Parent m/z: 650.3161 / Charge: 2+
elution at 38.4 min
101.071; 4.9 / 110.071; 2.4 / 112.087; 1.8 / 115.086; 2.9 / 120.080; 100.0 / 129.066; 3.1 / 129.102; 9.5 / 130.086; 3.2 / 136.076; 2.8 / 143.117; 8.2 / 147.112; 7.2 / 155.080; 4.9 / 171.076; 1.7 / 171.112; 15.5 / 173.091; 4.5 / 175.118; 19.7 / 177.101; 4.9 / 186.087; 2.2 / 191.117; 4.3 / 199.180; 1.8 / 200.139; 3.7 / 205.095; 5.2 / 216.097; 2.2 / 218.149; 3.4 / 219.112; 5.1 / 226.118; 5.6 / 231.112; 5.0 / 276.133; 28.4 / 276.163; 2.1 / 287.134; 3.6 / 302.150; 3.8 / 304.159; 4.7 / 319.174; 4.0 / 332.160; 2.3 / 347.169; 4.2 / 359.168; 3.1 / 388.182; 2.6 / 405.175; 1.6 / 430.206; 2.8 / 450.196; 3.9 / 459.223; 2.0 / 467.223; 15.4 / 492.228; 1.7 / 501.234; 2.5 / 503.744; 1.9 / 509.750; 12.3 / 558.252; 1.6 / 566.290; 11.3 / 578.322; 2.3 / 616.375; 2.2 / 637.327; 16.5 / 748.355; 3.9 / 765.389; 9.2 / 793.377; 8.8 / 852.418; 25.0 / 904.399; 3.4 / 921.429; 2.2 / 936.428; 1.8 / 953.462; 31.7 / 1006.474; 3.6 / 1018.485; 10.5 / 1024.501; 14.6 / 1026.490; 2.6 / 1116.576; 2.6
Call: AGFATSQAVYER
Reliability: firm, 99%
Bonds covered: 10 of 11 | Organism: Nitrospira moscoviensis | Order not shown by the fragments: A1-G2
Matched peaks:
101.071; 4.9 a2 / 110.071; 2.4 ? / 112.087; 1.8 immonium R-NH3 / 115.086; 2.9 ? / 120.080; 100.0 immonium F / 129.066; 3.1 b2 / 129.102; 9.5 ? / 130.086; 3.2 ? / 136.076; 2.8 immonium Y / 143.117; 8.2 int(AV-CO) / 147.112; 7.2 ? / 155.080; 4.9 int(AT-H2O) / 171.076; 1.7 ? / 171.112; 15.5 int(AV) / 173.091; 4.5 int(AT) / 175.118; 19.7 y1 / 177.101; 4.9 int(GF-CO) / 186.087; 2.2 ? / 191.117; 4.3 int(FA-CO) / 199.180; 1.8 ? / 200.139; 3.7 ? / 205.095; 5.2 int(GF) / 216.097; 2.2 int(SQ) / 218.149; 3.4 ? / 219.112; 5.1 int(FA) / 226.118; 5.6 ? / 231.112; 5.0 ? / 276.133; 28.4 b3 / 276.163; 2.1 ? / 287.134; 3.6 y2-NH3 / 302.150; 3.8 ? / 304.159; 4.7 y2 / 319.174; 4.0 a4 / 332.160; 2.3 ? / 347.169; 4.2 b4 / 359.168; 3.1 ? / 388.182; 2.6 int(ATSQ) / 405.175; 1.6 ? / 430.206; 2.8 b5-H2O / 450.196; 3.9 y3-NH3 / 459.223; 2.0 ? / 467.223; 15.4 y3 / 492.228; 1.7 ? / 501.234; 2.5 ? / 503.744; 1.9 y9-H2O++ / 509.750; 12.3 ? / 558.252; 1.6 ? / 566.290; 11.3 y4 / 578.322; 2.3 ? / 616.375; 2.2 ? / 637.327; 16.5 y5 / 748.355; 3.9 y6-NH3 / 765.389; 9.2 y6 / 793.377; 8.8 ? / 852.418; 25.0 y7 / 904.399; 3.4 ? / 921.429; 2.2 ? / 936.428; 1.8 ? / 953.462; 31.7 y8 / 1006.474; 3.6 ? / 1018.485; 10.5 ? / 1024.501; 14.6 y9 / 1026.490; 2.6 ? / 1116.576; 2.6 ?

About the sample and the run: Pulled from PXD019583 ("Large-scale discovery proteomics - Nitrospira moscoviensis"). Derived from Nitrospira moscoviensis. The peptides come from proteins digested with trypsin. Mass spectrometer: Q Exactive.